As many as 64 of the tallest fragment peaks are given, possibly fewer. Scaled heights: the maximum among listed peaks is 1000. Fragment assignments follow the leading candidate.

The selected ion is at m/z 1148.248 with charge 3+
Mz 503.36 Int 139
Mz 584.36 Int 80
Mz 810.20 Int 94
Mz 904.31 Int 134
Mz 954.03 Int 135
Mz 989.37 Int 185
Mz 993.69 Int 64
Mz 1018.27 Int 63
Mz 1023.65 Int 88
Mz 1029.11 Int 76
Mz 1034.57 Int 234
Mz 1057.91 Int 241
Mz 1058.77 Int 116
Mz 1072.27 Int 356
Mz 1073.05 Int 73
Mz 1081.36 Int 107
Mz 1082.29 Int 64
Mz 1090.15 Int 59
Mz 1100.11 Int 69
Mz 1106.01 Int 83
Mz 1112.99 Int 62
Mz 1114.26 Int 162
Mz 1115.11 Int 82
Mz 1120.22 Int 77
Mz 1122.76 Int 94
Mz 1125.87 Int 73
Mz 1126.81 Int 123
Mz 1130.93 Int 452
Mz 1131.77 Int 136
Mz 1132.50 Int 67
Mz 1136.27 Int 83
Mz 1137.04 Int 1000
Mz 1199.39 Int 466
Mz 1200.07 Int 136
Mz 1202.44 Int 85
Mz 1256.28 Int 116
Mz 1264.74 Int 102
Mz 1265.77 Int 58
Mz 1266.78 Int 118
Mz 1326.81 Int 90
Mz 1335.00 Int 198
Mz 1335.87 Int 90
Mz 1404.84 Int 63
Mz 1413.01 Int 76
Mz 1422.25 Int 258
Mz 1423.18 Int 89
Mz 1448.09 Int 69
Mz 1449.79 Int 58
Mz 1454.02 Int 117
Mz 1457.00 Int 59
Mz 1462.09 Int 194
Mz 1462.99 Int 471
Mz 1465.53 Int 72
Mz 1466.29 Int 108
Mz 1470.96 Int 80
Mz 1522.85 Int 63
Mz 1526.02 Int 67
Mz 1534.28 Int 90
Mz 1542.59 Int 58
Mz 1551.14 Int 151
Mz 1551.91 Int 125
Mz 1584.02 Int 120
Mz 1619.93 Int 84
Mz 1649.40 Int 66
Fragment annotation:
503.36  y5
1264.74  y11
904.31  y16²⁺
989.37  y18²⁺ +AV
1057.91  y19²⁺ +H
1114.26  y20²⁺ +I
1199.39  y22²⁺ +GL
1335.00  y25²⁺ +GTI
1465.53  y27²⁺ +SC(pam)
1551.14  y29²⁺ +GN
1034.57  y29³⁺
1072.27  y30³⁺ +I
1090.15  b21²⁺
1470.96  b27²⁺
584.36  b6-NH3
1449.79  b14-NH3
810.20  b16-H2O²⁺
1023.65  y9 or b20-H2O²⁺
1265.77  y11+i
Likeliest peptide: QTIGNSC(pam)GTIGLIHAVANNQDKLEFEDGSVLK
Posterior probability: 40%
Other candidates: n/a
Neutral mass: 3441.722 Da

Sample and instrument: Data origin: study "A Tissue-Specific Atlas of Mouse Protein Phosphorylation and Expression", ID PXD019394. Source organism: Mus musculus. The digesting enzyme was trypsin. The spectra come from LTQ Orbitrap, and fragmentation was by CID. Expect fragment mass errors of up to 0.5 m/z.